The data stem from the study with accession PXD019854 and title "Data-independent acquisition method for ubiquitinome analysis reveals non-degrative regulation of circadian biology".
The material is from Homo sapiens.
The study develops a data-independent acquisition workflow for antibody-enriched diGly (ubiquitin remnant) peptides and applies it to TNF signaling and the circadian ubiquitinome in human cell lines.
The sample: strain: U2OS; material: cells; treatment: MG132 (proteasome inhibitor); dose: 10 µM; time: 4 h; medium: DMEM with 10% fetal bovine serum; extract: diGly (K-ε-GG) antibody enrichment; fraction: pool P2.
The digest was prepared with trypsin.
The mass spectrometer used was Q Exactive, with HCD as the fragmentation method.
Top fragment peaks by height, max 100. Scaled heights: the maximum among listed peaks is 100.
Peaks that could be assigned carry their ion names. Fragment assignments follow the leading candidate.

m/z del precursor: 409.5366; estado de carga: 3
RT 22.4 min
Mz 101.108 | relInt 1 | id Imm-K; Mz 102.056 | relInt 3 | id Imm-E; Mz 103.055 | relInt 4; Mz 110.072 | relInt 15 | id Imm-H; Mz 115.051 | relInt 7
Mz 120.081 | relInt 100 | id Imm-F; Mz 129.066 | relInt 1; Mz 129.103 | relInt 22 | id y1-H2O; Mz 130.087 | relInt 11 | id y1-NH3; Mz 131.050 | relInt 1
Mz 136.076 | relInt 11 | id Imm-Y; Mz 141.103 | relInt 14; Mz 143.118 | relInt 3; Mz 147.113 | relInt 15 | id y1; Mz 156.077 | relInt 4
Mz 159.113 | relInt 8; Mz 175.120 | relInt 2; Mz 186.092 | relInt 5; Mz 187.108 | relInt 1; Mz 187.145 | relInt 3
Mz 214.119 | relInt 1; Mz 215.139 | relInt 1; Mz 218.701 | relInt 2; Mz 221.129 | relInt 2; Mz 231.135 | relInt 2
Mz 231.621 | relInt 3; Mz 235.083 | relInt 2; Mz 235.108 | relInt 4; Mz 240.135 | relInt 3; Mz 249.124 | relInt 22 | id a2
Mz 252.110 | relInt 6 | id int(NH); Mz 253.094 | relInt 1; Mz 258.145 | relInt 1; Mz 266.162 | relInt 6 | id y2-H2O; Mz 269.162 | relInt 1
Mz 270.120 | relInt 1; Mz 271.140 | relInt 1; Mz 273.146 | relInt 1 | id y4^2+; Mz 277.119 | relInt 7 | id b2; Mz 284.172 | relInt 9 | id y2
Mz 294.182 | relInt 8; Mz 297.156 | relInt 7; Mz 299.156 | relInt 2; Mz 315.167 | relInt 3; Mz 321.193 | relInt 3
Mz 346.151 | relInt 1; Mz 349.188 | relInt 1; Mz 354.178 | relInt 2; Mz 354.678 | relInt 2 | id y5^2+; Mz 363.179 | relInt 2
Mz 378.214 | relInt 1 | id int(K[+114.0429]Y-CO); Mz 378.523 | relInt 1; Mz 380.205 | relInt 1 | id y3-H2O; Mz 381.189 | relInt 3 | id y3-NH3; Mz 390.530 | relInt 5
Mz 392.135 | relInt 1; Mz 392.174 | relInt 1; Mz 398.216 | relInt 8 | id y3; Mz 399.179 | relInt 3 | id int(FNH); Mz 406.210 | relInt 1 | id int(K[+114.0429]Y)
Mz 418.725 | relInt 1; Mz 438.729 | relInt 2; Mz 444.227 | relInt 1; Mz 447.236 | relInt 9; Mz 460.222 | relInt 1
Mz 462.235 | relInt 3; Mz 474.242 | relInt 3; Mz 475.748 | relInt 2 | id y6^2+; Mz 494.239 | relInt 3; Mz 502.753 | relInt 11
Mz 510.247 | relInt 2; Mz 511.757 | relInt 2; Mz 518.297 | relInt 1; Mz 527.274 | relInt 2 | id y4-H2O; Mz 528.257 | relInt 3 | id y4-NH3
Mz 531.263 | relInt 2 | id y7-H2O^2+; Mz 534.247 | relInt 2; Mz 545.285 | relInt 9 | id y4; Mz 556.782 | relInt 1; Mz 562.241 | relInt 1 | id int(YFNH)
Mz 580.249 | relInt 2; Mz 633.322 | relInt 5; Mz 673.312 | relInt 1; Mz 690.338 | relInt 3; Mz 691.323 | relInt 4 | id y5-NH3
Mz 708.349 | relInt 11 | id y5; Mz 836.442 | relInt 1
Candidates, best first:
1. FEK[+114.0429]YFNHK: 0.99
Formula: C58H79N15O15
Monoisotopic mass: 1225.5880 Da
Precursor mass error: -0.0 ppm
Matched intensity: 62%
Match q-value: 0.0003
Protein match: Ubiquitin-like modifier-activating enzyme 6 (UBA6, A0AVT1)
Order not fixed by the main ion series: F1-E2